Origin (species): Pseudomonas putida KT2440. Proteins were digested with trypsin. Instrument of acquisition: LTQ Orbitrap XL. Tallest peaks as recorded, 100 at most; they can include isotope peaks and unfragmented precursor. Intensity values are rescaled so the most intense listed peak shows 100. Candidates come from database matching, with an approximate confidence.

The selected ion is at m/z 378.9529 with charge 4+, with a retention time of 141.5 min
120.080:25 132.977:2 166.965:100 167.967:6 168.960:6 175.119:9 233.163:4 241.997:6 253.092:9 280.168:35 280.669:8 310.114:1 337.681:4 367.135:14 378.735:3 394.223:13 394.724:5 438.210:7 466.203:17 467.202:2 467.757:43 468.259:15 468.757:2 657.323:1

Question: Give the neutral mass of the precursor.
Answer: Take the m/z, subtract 1.00728, multiply what remains by 4, and you get 1511.782 Da.

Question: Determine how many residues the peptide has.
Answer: It contains 13 residues.

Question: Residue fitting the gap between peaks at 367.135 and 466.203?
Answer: The two peaks differ by 99.068; this matches valine (V), residue mass 99.068.

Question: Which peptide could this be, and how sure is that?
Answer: DHGGVIFLDIRDR (confidence 99%)

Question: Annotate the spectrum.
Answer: 120.080 Imm-F, 175.119 y1, 253.092 b2, 280.168 y4^2+, 280.669 y4^2+ 13C, 310.114 b3, 337.681 y5^2+, 367.135 b4, 394.223 y6^2+, 394.724 y6^2+ 13C, 438.210 a5, 466.203 b5, 467.757 y7^2+, 468.259 y7^2+ 13C, 468.757 y7^2+ 13C2, 657.323 y5-17

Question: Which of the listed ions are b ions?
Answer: b2, b3, b4 and b5.

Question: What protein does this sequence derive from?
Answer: Aspartate--tRNA(Asp/Asn) ligase (aspS, Q88NJ4), residues 30 to 42.

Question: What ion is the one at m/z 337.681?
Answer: The ion observed at m/z 337.681 is y5^2+. It represents the last 5 residues (DIRDR), charge 2+.

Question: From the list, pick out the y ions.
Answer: y1, y4, y5, y6 and y7.